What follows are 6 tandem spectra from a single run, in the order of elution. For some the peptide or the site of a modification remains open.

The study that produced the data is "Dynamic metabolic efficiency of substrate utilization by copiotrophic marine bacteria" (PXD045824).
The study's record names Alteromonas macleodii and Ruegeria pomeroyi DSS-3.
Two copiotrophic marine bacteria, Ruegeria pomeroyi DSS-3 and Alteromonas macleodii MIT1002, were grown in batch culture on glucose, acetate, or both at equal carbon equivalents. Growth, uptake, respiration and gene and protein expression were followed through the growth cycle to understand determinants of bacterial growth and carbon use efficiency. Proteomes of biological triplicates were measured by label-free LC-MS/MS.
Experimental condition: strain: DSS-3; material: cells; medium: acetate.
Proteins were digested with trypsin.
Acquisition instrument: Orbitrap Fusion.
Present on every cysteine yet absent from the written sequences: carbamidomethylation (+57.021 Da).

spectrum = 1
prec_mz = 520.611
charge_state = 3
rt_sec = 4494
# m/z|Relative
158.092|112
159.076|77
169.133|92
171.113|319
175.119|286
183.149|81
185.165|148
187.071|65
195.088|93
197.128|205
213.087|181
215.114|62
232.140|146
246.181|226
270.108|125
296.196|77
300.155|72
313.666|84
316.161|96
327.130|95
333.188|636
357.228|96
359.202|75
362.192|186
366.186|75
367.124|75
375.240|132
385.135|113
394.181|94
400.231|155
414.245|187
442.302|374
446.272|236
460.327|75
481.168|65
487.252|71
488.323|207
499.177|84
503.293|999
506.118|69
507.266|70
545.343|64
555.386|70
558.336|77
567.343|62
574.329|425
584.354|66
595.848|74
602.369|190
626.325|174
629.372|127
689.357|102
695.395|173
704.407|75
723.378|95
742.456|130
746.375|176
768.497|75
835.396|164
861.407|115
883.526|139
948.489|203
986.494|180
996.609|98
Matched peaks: 175.119 y1; 232.140 y2; 333.188 y3; 446.272 y4; 503.293 y5; 574.329 y6; 689.357 y7; 746.375 y8; 861.407 y9; 375.240 b3; 488.323 b4; 545.343 b5; 602.369 b6; 986.494 b10; 158.092 y1-NH3; 215.114 y2-NH3; 316.161 y3-NH3; 357.228 b3-H2O; 584.354 b6-H2O; 460.327 a4; 159.076 internal-TG; 171.113 internal-IG; 187.071 internal-DA; 213.087 internal-PD; 270.108 internal-GPD; 327.130 internal-GGPD; 385.135 internal-PDGD
Possible sequences:
  KFVIGGPDGDAGLTGR (firm, 99%)
Calculated mass: 1558.8104 Da | Protein: S-adenosylmethionine synthase (metK, Q5LLL2) | Position in protein: 237-252 | Measured neutral mass: 1558.811 Da

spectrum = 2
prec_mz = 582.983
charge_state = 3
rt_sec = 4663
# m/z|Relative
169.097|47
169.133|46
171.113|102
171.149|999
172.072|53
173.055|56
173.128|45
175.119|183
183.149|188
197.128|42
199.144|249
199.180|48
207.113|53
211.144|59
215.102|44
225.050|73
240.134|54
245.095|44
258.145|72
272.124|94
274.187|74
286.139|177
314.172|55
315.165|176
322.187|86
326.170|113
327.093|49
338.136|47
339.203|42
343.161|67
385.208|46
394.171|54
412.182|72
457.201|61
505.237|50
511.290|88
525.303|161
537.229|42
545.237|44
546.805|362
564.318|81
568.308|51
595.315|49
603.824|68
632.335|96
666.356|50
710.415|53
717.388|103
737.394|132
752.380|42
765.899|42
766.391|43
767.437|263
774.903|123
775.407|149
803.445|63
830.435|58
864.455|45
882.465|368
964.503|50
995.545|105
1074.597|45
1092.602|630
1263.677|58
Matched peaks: 315.165 y3; 525.303 y5; 710.415 y7; 767.437 y8; 882.465 y9; 995.545 y10; 1092.602 y11; 546.805 y11^2; 603.824 y12^2; 1263.677 y13; 632.335 y13^2; 717.388 y15^2; 774.903 y16^2; 199.144 b2; 314.172 b3; 864.455 y9-H2O; 1074.597 y11-H2O; 595.315 y12-NH3^2; 765.899 y16-H2O^2; 766.391 y16-NH3^2; 171.149 a2; 171.113 internal-GL; 172.072 internal-GN; 173.055 internal-DG; 183.149 internal-PI-CO; 211.144 internal-PI; 215.102 internal-VD; 272.124 internal-VDG; 286.139 internal-DGL; 326.170 internal-PID; 343.161 internal-DGLG; 385.208 internal-VDGL; 568.308 internal-PIDGKG; 775.407 y16^2 13C
Possible sequences:
  VVDGLGNPIDGKGPIN(-nh3)AK (fair, 70%)
Measured neutral mass: 1745.927 Da

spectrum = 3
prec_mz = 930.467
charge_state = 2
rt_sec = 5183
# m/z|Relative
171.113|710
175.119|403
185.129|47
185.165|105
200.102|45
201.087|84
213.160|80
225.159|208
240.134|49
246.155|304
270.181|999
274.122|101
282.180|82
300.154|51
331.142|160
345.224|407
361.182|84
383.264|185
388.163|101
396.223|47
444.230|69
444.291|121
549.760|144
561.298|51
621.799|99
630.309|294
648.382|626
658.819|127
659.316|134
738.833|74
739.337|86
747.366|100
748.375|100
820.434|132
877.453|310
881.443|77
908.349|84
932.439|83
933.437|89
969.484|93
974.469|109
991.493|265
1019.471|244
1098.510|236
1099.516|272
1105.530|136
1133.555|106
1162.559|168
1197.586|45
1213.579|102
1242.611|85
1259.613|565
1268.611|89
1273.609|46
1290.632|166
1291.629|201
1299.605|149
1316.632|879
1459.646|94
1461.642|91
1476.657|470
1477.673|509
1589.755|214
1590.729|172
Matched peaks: 175.119 y1; 246.155 y2; 345.224 y3; 444.291 y4; 648.382 y6; 820.434 y8; 877.453 y9; 991.493 y10; 1105.530 y11; 1162.559 y12; 1259.613 y13; 630.309 y13^2; 1316.632 y14; 658.819 y14^2; 1476.657 y15; 738.833 y15^2; 1589.755 y16; 171.113 b2; 270.181 b3; 383.264 b4; 974.469 y10-NH3; 621.799 y13-NH3^2; 1299.605 y14-NH3; 1459.646 y15-NH3; 185.165 internal-VL-CO; 213.160 internal-VL; 274.122 internal-LC; 331.142 internal-LCG; 659.316 y14^2 13C; 739.337 y15^2 13C; 1477.673 y15 13C
Possible sequences:
  AVVLCGPGNNGGDGFVVAR selected as M+1 (firm, 99%)
Calculated mass: 1857.9156 Da | Protein: Bifunctional NAD(P)H-hydrate repair enzyme (nnrD, Q5LR39) | Position in protein: 79-97 | Measured neutral mass: 1858.919 Da (M+1 peak)

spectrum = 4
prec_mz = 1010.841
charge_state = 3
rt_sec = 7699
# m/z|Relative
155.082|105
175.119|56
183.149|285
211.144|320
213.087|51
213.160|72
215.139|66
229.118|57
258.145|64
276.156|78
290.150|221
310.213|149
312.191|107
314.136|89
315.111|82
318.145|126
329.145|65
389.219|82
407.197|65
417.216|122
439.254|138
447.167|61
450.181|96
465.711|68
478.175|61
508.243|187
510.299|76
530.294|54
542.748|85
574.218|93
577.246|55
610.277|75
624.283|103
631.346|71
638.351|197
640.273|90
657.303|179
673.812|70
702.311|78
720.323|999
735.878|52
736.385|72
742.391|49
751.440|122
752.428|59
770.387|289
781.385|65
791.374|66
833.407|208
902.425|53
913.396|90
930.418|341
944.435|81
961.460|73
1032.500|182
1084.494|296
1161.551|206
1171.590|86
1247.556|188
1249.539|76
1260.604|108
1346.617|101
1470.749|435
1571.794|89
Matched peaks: 276.156 y2; 407.197 y3; 508.243 y4; 720.323 y6; 833.407 y7; 961.460 y8; 1032.500 y9; 1161.551 y10; 1260.604 y11; 1470.749 y13; 735.878 y13^2; 1571.794 y14; 211.144 b2; 312.191 b3; 657.303 b6; 770.387 b7; 930.418 b8; 1084.494 b10; 1247.556 b11; 1346.617 b12; 258.145 y2-H2O; 702.311 y6-H2O; 944.435 y8-NH3; 640.273 b6-NH3; 913.396 b8-NH3; 183.149 a2; 742.391 a7; 902.425 a8; 155.082 internal-PG; 213.087 internal-PD; 213.160 internal-VL; 215.139 internal-IT; 229.118 internal-VE; 310.213 internal-PLV; 314.136 internal-PDT; 315.111 internal-CPG; 318.145 internal-PGY; 329.145 internal-EAQ; 417.216 internal-PGYV; 439.254 internal-PLVE; 447.167 internal-TCNA; 478.175 internal-CPGY; 530.294 internal-PGYVL; 574.218 internal-PDTME; 631.346 internal-PGYVLT; 638.351 internal-PLVEAQ; 736.385 y13^2 13C
Possible sequences:
  PITCNAICPGYVLTPLVEAQIPDTMEK (firm, 99%)
Calculated mass: 3029.4912 Da | Protein: D-beta-hydroxybutyrate dehydrogenase (bdh-1, Q5LRR0) | Position in protein: 174-200 | Measured neutral mass: 3029.501 Da

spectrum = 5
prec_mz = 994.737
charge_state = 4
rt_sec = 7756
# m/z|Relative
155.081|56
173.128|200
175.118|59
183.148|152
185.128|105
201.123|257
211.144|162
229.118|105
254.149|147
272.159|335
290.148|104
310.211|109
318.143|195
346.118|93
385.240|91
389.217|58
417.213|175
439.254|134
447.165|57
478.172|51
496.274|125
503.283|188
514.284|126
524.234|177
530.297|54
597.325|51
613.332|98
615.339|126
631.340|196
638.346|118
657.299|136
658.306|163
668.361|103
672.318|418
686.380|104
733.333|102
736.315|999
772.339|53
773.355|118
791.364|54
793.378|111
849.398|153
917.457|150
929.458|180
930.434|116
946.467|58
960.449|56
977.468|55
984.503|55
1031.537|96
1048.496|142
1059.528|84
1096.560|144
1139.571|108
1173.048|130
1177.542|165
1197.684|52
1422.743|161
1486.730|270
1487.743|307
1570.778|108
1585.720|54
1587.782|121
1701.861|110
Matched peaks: 524.234 y4; 736.315 y6; 849.398 y7; 977.468 y8; 1048.496 y9; 1177.542 y10; 1486.730 y13; 1587.782 y14; 201.123 b2; 272.159 b3; 385.240 b4; 514.284 b5; 615.339 b6; 686.380 b7; 929.458 b9; 672.318 y6-CH4SO; 960.449 y8-NH3; 984.503 y9-CH4SO; 1422.743 y13-CH4SO; 1570.778 y14-NH3; 254.149 b3-H2O; 496.274 b5-H2O; 597.325 b6-H2O; 668.361 b7-H2O; 173.128 a2; 155.081 internal-PG; 183.148 internal-PI-CO; 185.128 internal-AL; 211.144 internal-PI; 229.118 internal-VE; 310.211 internal-PLV; 318.143 internal-PGY; 346.118 internal-CNA; 417.213 internal-PGYV; 439.254 internal-PLVE; 447.165 internal-TCNA; 478.172 internal-CPGY; 530.297 internal-PGYVL; 631.340 internal-PGYVLT; 638.346 internal-PLVEAQ; 657.299 internal-PITCNA; 658.306 internal-PITCNA 13C; 1487.743 y13 13C
Possible sequences:
  TVALETAQDPITCNAICPGYVLTPLVEAQIPDTM(ox)EK selected as M+1 (fair, 65%)
  TVALETAQDPITCN(deam)AICPGYVLTPLVEAQIPDTM(ox)EK (speculative, 20%)
The extra dalton could be deamidation or an isotope peak.
Protein: D-beta-hydroxybutyrate dehydrogenase (bdh-1, Q5LRR0) | Position in protein: 165-200 | Measured neutral mass: 3974.919 Da (M+1 peak)

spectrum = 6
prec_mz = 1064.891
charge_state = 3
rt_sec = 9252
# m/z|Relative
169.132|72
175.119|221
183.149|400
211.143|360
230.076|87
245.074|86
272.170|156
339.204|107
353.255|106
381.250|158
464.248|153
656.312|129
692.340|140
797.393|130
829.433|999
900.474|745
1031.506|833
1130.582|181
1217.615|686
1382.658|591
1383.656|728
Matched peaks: 175.119 y1; 829.433 y8; 900.474 y9; 1031.506 y10; 1130.582 y11; 1217.615 y12; 1382.658 b14; 464.248 b5-H2O; 183.149 internal-PL-CO; 211.143 internal-PL; 245.074 internal-DE; 381.250 internal-PLLG; 1383.656 b14 13C
Possible sequences:
  EPVGVIGALCADEAPLLGLVSVMAPAIAMGNR selected as M+1 (tentative, 60%)
Measured neutral mass: 3191.651 Da (M+1 peak)